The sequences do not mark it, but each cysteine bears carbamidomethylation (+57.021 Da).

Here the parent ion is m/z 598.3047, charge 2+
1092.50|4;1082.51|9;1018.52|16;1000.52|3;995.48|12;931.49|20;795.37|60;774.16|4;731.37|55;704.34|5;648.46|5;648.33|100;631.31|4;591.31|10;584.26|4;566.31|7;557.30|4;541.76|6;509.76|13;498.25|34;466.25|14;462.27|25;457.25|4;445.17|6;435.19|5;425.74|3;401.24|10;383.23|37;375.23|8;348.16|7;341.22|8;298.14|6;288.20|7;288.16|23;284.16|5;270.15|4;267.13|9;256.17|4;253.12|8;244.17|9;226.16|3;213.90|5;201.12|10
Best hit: LSK[Lactyl]M[Oxidation]GESSLR (prob. 75%)
Observed mass: 1194.595 Da
Marked peaks: y2 = 288.20, y3 = 375.23, y4 = 462.27, y5 = 591.31, y6 = 648.33, y7 = 795.37, y8 = 995.48, y8^2 = 498.25, y9 = 1082.51, y9^2 = 541.76, b2 = 201.12, b3 = 401.24, y6-NH3 = 631.31, y7-CH4SO = 731.37, y8-CH4SO = 931.49, y8-CH4SO^2 = 466.25, y9-CH4SO = 1018.52, y9-CH4SO^2 = 509.76, b3-H2O = 383.23, parent-CH4SO^2 = 566.31, internal SK[Lactyl]-H2O = 270.15, internal SK[Lactyl] = 288.16, internal K[Lactyl]M[Oxidation] = 348.16, internal SK[Lactyl]M[Oxidation] = 435.19

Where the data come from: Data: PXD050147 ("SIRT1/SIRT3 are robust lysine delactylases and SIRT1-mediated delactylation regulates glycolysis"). Sample source (organism): Homo sapiens. Experimental condition: strain: HepG2; material: cells; health: hepatoblastoma; genotype: SIRT1 knockout; extract: lysine lactylation peptide enrichment (pan anti-Kla). Digested with trypsin. Which instrument and fragmentation? Q Exactive HF and HCD.